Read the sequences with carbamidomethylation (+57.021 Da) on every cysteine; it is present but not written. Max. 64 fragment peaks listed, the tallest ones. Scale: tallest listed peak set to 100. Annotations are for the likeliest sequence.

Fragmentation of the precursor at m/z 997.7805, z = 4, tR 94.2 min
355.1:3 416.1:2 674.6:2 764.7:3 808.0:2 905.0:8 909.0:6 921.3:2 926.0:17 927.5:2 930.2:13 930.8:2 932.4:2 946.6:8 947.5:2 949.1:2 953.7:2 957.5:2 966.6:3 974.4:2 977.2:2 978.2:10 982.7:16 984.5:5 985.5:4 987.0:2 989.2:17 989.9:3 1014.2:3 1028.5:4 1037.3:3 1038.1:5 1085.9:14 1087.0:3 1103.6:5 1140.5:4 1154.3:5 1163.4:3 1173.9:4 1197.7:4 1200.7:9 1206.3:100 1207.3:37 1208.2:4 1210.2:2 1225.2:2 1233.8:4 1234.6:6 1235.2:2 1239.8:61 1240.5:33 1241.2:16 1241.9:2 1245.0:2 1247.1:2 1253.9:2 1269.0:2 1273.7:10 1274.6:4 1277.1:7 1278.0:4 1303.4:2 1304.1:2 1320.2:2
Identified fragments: none made
Possible peptides: no reliable match
Measured neutral mass: 3987.093 Da

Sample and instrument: The protease here was trypsin. Peptide fragmentation: CID. Fragments were measured at unit resolution, so match them within 0.5 m/z.